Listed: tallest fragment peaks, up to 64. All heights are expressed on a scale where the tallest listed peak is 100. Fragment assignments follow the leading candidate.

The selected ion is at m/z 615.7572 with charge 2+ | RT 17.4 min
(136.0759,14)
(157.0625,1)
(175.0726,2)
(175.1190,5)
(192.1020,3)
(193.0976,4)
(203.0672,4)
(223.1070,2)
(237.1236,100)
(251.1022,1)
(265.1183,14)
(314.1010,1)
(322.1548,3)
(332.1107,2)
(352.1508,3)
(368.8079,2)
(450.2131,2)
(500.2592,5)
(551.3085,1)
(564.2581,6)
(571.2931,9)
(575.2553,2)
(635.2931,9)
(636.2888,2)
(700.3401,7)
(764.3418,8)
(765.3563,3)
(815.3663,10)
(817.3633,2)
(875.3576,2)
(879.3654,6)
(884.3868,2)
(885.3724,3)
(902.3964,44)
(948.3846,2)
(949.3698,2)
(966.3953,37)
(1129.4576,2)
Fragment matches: y1 = 175.1190, y2 = 322.1548, y3 = 450.2131, y4 = 564.2581, y5 = 635.2931, y6 = 764.3418, y7 = 879.3654, y8 = 966.3953, y9 = 1129.4576, b2 = 265.1183, b3 = 352.1508, y4-CH4SO = 500.2592, y5-CH4SO = 571.2931, y6-CH4SO = 700.3401, y7-CH4SO = 815.3663, y8-CH4SO = 902.3964, y8-H2O = 948.3846, y8-NH3 = 949.3698, a2 = 237.1236, int SD-CO = 175.0726, int SD = 203.0672, int YS-CO = 223.1070, int YS = 251.1022, int SDE-H2O = 314.1010, int SDE = 332.1107, immonium Y = 136.0759
Peptide call: TYSDEANQM(ox)R (99%)
Modified residues: oxidation on M9
Elemental formula: C48H75N15O21S
Calculated mass: 1229.4983 Da
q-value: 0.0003
Protein: Rab11 family-interacting protein 5 (RAB11FIP5, Q9BXF6)
Position in protein: 305-314
Residues whose order the peaks leave open: none

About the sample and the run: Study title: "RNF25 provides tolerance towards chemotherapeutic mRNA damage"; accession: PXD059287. Sample from Homo sapiens. SILAC HAP1 lysates (RIPA, 500 mM NaCl, sonication) pooled 1:1:1, acetone precipitated, trypsin digested; diGly antibody or TiO2 enrichment, SCX fractionation, StageTips; nanoLC C18 55 cm, DDA top15 HCD on Orbitrap. The sample: strain: HAP1; material: cells; dose: 5 µM; time: 4 hours; extract: diGly (ubiquitin remnant) peptide enrichment. Digestion of the proteins employed trypsin. Peptides were fragmented with HCD and the spectra were recorded on Q Exactive Plus.